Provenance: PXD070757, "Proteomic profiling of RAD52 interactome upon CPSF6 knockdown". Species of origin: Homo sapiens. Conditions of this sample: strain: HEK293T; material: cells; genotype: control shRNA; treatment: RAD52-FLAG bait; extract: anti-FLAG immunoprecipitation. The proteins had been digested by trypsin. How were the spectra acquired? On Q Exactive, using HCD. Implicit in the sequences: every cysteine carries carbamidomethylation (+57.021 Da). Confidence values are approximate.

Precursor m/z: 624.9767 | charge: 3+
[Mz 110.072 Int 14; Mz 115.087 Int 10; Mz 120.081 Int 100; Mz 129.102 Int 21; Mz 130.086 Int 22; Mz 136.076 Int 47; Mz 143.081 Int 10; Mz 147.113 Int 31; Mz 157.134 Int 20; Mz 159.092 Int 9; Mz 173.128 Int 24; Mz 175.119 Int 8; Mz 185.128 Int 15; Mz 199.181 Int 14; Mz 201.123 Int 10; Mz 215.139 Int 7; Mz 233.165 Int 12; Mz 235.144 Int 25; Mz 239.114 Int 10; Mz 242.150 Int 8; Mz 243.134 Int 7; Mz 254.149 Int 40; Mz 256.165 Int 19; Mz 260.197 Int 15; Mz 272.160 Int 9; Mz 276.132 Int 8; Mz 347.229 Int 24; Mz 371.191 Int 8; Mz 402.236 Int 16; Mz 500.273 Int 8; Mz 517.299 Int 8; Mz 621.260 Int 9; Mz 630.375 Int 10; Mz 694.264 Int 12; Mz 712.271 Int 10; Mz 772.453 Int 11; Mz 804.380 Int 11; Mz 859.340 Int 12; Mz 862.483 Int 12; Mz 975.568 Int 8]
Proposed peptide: HTPESCFIEAAIQELK, very high
Modifications: only the fixed ones
Monoisotopic mass: 1871.9087 Da
Precursor error: -0.3 ppm
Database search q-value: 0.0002
Species: Homo sapiens
Neutral mass: 1871.908 Da
Peaks accounted for:
[Mz 110.072 Int 14 = immonium H; Mz 115.087 Int 10 = n/a; Mz 120.081 Int 100 = immonium F; Mz 129.102 Int 21 = y1-H2O; Mz 130.086 Int 22 = y1-NH3; Mz 136.076 Int 47 = n/a; Mz 143.081 Int 10 = n/a; Mz 147.113 Int 31 = y1; Mz 157.134 Int 20 = n/a; Mz 159.092 Int 9 = n/a; Mz 173.128 Int 24 = n/a; Mz 175.119 Int 8 = n/a; Mz 185.128 Int 15 = n/a; Mz 199.181 Int 14 = n/a; Mz 201.123 Int 10 = n/a; Mz 215.139 Int 7 = n/a; Mz 233.165 Int 12 = n/a; Mz 235.144 Int 25 = n/a; Mz 239.114 Int 10 = b2; Mz 242.150 Int 8 = n/a; Mz 243.134 Int 7 = n/a; Mz 254.149 Int 40 = n/a; Mz 256.165 Int 19 = internal AAI; Mz 260.197 Int 15 = y2; Mz 272.160 Int 9 = n/a; Mz 276.132 Int 8 = n/a; Mz 347.229 Int 24 = n/a; Mz 371.191 Int 8 = internal IQE; Mz 402.236 Int 16 = n/a; Mz 500.273 Int 8 = y4-NH3; Mz 517.299 Int 8 = y4; Mz 621.260 Int 9 = n/a; Mz 630.375 Int 10 = y5; Mz 694.264 Int 12 = b6-H2O; Mz 712.271 Int 10 = b6; Mz 772.453 Int 11 = y7; Mz 804.380 Int 11 = n/a; Mz 859.340 Int 12 = b7; Mz 862.483 Int 12 = n/a; Mz 975.568 Int 8 = n/a]